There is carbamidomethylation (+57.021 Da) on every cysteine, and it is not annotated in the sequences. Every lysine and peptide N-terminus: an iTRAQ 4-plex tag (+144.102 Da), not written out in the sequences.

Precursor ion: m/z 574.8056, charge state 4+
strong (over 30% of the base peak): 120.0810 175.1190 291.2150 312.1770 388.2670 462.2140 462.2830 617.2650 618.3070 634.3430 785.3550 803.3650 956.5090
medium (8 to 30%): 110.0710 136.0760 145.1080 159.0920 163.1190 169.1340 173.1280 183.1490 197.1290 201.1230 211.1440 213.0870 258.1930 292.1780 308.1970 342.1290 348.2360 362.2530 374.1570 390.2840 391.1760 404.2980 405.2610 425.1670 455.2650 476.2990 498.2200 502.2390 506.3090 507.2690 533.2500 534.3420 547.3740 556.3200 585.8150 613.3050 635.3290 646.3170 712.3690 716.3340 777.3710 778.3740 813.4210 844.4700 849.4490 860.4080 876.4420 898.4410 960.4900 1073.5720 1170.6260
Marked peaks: y_2 = 312.1770, b_4 = 617.2650, y_11^2 = 634.3430, b_6-18 = 785.3550, imm. F = 120.0810, b_6 = 803.3650, y_1 = 175.1190, b_5 = 716.3340, intact tag = 145.1080, int(IP-28) = 183.1490, y_8 = 960.4900, imm. H = 110.0710, y_7 = 813.4210, int(IP) = 211.1440, b_7-18 = 898.4410, y_10 = 1170.6260, y_5 = 613.3050, b_3 = 502.2390, int(IPP) = 308.1970, int(SI-28) = 173.1280, int(SI) = 201.1230, y_6 = 712.3690, y_9 = 1073.5720, y_10^2 = 585.8150, int(PPLF) = 455.2650
Peptide candidates:
1. NNEDVSIIPPLFTVSVDHR: very high
PTMs: only the fixed ones | Elemental formula: C99[13C]3H162N27[15N]O32 | Monoisotopic mass: 2295.1981 Da | Precursor error: -2.1 ppm | Matched intensity: 49% | Protein match: Translocon-associated protein subunit delta (Ssr4, Q62186) | Location: 120-138 | Species: Mus musculus | Precursor neutral mass: 2295.193 Da | Residues whose order the peaks leave open: N1-E3, S15-D17

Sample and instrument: The origin of the sample is Mus musculus. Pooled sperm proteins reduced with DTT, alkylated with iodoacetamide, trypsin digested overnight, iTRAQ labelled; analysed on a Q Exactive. Sample details: material: sperm; itraq mix: Cmtm4 knockout and wild type. Digestion enzyme: trypsin. The mass spectrometer was Q Exactive.